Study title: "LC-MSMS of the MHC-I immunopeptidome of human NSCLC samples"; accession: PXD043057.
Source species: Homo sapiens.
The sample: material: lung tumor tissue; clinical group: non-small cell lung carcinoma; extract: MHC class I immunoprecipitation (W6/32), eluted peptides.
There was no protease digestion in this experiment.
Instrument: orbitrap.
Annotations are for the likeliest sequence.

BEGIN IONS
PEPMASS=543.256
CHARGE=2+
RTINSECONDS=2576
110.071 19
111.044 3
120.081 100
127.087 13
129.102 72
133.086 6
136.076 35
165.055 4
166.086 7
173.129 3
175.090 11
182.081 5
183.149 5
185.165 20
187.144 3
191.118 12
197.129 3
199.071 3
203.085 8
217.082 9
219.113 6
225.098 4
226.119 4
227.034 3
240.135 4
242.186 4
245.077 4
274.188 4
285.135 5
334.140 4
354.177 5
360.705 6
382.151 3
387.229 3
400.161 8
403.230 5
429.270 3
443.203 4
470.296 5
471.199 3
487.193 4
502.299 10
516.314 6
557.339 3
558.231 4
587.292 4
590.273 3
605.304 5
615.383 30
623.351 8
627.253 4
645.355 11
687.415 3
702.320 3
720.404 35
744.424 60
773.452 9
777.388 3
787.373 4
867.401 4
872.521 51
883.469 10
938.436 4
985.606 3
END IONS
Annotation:
ion	m/z
immonium F	120.08
immonium H	110.07
a2	191.12
internal DFH	400.16
y1	166.09
b2	219.11
y5	605.30
y5-H2O	587.29
y8	938.44
b3	334.14
internal DFHS	487.19
y7	867.40
internal ADFH	471.20
Possible identities:
1. FADFHSSKF (confidence 98%)
Modified residues: none | Formula: C52H68N12O14 | Theoretical neutral mass: 1084.4978 Da | Matched intensity: 25% | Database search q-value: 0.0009 | Protein match: Synergin gamma (SYNRG, Q9UMZ2) | Position in protein: 776-784 | Order taken from the database: H5-K8
Another precursor seems to contribute: VLKEIVERV, charge 2, m/z 542.84; its peaks: y2 274.19, y3 403.23, b4 470.30, y4 502.30, y5 615.38, y6 744.42, y7 872.52, y8 985.61